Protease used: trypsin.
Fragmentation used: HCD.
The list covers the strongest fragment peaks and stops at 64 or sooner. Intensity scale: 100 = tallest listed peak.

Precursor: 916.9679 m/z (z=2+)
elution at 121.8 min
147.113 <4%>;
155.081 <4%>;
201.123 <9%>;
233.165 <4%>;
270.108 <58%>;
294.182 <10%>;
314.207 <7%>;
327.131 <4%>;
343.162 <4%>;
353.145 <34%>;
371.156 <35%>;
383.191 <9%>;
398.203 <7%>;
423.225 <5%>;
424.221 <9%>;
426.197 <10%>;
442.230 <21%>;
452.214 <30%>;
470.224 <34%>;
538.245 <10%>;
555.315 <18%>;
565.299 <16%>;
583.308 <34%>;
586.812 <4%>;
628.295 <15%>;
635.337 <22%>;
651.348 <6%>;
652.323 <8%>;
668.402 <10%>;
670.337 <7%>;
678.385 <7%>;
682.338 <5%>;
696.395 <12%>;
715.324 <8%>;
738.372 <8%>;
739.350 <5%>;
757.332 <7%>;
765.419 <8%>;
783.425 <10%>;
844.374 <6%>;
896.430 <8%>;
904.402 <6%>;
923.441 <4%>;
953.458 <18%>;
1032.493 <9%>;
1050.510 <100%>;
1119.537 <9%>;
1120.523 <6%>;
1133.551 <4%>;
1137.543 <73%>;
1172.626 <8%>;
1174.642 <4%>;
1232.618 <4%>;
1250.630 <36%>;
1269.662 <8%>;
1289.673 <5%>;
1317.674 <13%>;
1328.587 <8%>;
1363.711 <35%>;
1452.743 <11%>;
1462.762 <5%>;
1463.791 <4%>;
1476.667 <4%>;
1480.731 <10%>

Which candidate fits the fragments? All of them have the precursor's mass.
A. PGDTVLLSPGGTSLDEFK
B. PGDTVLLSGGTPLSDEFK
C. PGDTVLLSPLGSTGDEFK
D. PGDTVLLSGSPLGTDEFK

Option: A; peptide: PGDTVLLSPGGTSLDEFK.

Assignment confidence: 0.99
Explained peaks: 1050.510 y10; 1137.543 y11; 270.108 b3; 1250.630 y12; 1363.711 y13; 371.156 b4; 583.308 b6; 470.224 b5; 353.145 b4-H2O; 452.214 b5-H2O; 442.230 a5; 555.315 a6; 953.458 y9; 565.299 b6-H2O; 696.395 b7; 294.182 y2; 783.425 b8; 668.402 a7; 538.245 y4; 1032.493 y10-H2O; 1119.537 y11-H2O; 201.123 int(TV); 765.419 b8-H2O; 738.372 y6; 896.430 y8; 314.207 int(TVL); 678.385 b7-H2O; 1120.523 y11-NH3; 423.225 y3; 1462.762 y14; 1232.618 y12-H2O; 343.162 a4; 147.113 y1; 155.081 b2